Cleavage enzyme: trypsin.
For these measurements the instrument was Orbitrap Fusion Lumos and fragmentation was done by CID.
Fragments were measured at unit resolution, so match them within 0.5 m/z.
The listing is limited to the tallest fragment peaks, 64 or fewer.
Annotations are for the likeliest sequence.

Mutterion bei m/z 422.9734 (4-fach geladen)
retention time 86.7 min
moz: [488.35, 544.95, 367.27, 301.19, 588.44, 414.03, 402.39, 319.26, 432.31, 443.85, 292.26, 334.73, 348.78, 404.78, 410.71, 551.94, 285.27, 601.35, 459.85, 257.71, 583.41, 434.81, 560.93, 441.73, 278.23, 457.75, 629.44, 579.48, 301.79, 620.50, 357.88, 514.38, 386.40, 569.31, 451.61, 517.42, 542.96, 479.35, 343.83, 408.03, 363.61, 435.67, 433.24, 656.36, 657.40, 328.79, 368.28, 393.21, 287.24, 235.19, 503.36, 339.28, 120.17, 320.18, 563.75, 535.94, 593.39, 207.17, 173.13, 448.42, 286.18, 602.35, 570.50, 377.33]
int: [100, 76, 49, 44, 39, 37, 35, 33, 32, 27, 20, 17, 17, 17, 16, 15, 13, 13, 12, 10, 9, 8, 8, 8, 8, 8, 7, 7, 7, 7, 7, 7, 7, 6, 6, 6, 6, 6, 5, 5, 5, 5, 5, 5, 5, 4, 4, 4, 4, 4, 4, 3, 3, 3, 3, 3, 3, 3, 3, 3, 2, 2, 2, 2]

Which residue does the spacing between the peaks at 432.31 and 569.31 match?
The residue matching the gap of 137.00 is histidine (H), residue mass 137.06.

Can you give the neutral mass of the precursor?
By the relation M = (m/z − 1.00728) × 4, M is 1687.864 Da.

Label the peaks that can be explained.
imm. F 120.17 | b2²⁺ 257.71 | y5²⁺ 285.27 | y3 319.26 | a1 339.28 | b1 367.27 | b1 M+1 368.28 | y7²⁺ 402.39 | y4 432.31 | y4 M+1 433.24 | b6-H2O²⁺ 434.81 | b6²⁺ 443.85 | y8²⁺ 459.85 | y9²⁺ 488.35 | b2 514.38 | y10²⁺ 544.95 | b8-H2O²⁺ 551.94 | b8²⁺ 560.93 | y5 569.31 | y5 M+1 570.50 | b3-H2O 583.41 | y11²⁺ 588.44 | b3 601.35 | b3 M+1 602.35 | y6 656.36

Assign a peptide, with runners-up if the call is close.
(+229.16)-HFSLGDFSHLGSR (confidence 99%)

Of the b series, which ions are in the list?
b1, b2, b3, b6 and b8.